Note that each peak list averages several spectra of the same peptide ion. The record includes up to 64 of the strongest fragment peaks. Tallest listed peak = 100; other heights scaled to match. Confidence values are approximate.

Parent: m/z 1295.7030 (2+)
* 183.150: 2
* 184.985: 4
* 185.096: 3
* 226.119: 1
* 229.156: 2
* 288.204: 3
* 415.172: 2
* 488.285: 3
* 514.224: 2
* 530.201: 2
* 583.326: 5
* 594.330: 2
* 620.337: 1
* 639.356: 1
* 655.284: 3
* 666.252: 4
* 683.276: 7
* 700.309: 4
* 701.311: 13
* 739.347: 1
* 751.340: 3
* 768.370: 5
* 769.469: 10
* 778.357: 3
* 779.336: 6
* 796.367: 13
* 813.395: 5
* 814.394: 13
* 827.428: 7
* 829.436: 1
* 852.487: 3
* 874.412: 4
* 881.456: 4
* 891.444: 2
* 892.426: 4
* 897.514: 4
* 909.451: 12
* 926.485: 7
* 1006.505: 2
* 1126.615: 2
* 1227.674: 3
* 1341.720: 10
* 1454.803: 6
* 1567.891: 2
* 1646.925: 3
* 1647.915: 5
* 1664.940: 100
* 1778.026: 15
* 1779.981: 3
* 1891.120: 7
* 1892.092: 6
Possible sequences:
1. GLDNNWLIPLLNTTQQPALAELR | confident, 99%
Modified residues: none | Molecular formula: C116H188N32O35 | Monoisotopic mass: 2589.3915 Da | Matched intensity: 70% | Order not shown by the fragments: G1-N5, T14-Q15, P17-L19, A20-E21, L22-R23
Fragment annotation:
internal QP 226.119
y2 288.204
internal NNW 415.172
y4 488.285
b5 514.224
internal DNNW 530.201
b6-NH3 683.276
b6 700.309
y7 769.469
b7-NH3 796.367
b7 813.395
y8 897.514
b8-NH3 909.451
b8 926.485
b9-NH3 1006.505
y10 1126.615
y11 1227.674
y12 1341.720
y13 1454.803
y14 1567.891
y15-H2O 1646.925
y15-NH3 1647.915
y15 1664.940
y16 1778.026
y17 1891.120
y17 isotope 1892.092

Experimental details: The analysed material came from Escherichia coli. Fragmentation: HCD.